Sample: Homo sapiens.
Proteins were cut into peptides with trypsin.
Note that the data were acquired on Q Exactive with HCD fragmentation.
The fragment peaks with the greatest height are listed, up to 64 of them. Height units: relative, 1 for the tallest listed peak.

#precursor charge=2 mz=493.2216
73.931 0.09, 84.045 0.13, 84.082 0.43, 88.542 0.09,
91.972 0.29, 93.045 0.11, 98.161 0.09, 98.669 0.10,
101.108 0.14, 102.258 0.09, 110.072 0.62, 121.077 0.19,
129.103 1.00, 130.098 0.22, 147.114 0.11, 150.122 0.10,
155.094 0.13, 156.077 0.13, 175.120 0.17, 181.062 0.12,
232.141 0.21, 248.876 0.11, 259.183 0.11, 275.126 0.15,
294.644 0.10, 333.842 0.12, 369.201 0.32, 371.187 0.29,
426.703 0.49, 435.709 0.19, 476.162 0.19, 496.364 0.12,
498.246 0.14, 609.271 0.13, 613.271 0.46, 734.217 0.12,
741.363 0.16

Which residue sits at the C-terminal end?
Arginine, symbol R.

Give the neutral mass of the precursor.
Evaluating 2 × (m/z − 1.00728) gives 984.429 Da.

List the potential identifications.
DEKDEHGR - 99%

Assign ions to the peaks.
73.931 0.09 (unassigned), 84.045 0.13 (Imm-E-H2O), 84.082 0.43 (Imm-K-NH3), 88.542 0.09 (unassigned),
91.972 0.29 (unassigned), 93.045 0.11 (unassigned), 98.161 0.09 (unassigned), 98.669 0.10 (unassigned),
101.108 0.14 (Imm-K), 102.258 0.09 (unassigned), 110.072 0.62 (Imm-H), 121.077 0.19 (unassigned),
129.103 1.00 (unassigned), 130.098 0.22 (unassigned), 147.114 0.11 (unassigned), 150.122 0.10 (unassigned),
155.094 0.13 (unassigned), 156.077 0.13 (unassigned), 175.120 0.17 (y1), 181.062 0.12 (unassigned),
232.141 0.21 (y2), 248.876 0.11 (unassigned), 259.183 0.11 (unassigned), 275.126 0.15 (unassigned),
294.644 0.10 (unassigned), 333.842 0.12 (unassigned), 369.201 0.32 (y3), 371.187 0.29 (y6 2+),
426.703 0.49 (y7-H2O 2+), 435.709 0.19 (y7 2+), 476.162 0.19 (unassigned), 496.364 0.12 (unassigned),
498.246 0.14 (y4), 609.271 0.13 (unassigned), 613.271 0.46 (y5), 734.217 0.12 (unassigned),
741.363 0.16 (y6)

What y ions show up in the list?
y1, y2, y3, y4, y5, y6 and y7.

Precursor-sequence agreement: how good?
m/z calculated: 493.2203. Resulting error: +2.6 ppm.

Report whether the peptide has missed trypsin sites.
The enzyme failed to cut after K3, giving a count of 1.